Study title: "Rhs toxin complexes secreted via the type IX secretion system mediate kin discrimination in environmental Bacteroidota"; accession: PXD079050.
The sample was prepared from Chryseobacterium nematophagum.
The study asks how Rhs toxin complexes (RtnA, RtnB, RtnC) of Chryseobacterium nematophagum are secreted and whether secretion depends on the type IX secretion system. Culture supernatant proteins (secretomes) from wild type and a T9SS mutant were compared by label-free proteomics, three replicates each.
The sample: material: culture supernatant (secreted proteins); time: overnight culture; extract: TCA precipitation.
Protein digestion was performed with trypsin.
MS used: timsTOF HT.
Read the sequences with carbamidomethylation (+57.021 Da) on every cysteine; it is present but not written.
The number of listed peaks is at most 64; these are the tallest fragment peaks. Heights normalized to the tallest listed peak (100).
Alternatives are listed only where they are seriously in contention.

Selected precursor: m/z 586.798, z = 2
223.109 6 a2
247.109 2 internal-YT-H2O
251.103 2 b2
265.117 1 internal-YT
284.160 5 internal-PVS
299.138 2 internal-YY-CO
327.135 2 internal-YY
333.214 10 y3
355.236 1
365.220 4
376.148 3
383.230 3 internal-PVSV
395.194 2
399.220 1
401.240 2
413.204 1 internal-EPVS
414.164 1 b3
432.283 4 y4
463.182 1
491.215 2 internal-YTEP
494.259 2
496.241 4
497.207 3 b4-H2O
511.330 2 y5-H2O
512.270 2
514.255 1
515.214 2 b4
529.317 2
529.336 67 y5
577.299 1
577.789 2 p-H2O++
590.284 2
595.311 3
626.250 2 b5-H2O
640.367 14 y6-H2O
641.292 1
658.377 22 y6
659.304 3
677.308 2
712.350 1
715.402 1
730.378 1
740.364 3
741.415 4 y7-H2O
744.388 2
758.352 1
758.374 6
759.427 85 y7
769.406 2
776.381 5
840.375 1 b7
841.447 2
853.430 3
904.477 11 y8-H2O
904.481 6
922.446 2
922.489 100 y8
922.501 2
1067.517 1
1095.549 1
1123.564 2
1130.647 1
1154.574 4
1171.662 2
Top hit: SYYTEPVSVK
Probability correct: 0.99
Runners-up: none
Mods: none
Elemental formula: C54H81N11O18
Matched intensity: 80%
Order not shown by the fragments: S1-Y2, S8-K10